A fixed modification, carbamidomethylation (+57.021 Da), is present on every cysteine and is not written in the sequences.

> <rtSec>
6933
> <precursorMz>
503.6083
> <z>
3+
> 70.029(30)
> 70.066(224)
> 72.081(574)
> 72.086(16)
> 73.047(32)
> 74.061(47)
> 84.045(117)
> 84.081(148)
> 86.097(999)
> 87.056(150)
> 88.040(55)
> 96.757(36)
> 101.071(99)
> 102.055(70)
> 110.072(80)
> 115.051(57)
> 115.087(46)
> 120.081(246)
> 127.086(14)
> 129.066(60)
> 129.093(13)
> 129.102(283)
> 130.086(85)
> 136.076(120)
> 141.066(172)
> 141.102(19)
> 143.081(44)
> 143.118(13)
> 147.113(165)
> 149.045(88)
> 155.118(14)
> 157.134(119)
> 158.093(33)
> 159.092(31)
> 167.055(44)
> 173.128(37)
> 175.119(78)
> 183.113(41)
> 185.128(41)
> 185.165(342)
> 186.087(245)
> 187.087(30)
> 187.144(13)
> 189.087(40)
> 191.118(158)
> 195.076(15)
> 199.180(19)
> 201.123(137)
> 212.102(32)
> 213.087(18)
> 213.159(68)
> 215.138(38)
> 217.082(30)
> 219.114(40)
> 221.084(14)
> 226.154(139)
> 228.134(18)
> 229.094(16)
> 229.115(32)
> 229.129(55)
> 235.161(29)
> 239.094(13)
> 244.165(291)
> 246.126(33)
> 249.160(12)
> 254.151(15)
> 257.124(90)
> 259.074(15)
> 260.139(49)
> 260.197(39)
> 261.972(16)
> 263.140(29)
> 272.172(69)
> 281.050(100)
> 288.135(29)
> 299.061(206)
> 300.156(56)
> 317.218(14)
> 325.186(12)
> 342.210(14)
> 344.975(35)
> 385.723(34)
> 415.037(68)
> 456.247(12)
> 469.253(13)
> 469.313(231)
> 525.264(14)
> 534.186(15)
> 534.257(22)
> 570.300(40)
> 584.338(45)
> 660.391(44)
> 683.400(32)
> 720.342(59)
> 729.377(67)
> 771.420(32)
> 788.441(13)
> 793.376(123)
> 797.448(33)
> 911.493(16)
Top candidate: GGAALDLNNVDPKPK
Match probability: 0.99
Next best: -
Modifications: none | Formula: C65H109N19O22 | Theoretical neutral mass: 1507.7995 Da | Matched intensity: 57% | Bond coverage: 11 of 14 | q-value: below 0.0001 | Stretches of unproven order: D6-L7, P12-K13
Assigned peaks: immonium L/I (86.097); immonium V (72.081); y2 (244.165); y1-H2O (129.102); b3 (186.087); y4 (469.313); immonium P (70.066); y1 (147.113); a2 (87.056); immonium K-NH3 (84.081); y2-H2O (226.154); int(AL-CO) (157.134); int(GA-CO) (101.071); b4 (257.124); y1-NH3 (130.086); int(GA) (129.066); b2 (115.051); int(ALD) (300.156); a4 (229.129); immonium D (88.040); y1++ (74.061); int(AA-CO) (115.087); y5 (584.338); int(AA) (143.081); int(AL) (185.128); y10++ (570.300); y7 (797.448); a3 (158.093); y6 (683.400); y4++ (235.161); int(LN) (228.134); int(DP) (213.087); y8 (911.493); int(NN) (229.094); y6++ (342.210); y8++ (456.247)

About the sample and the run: The sample derives from Trichoplax sp. H2. Recorded for this sample: material: whole animals. Proteins were subjected to digestion with trypsin. Peptides were fragmented with HCD and the spectra were recorded on Q Exactive.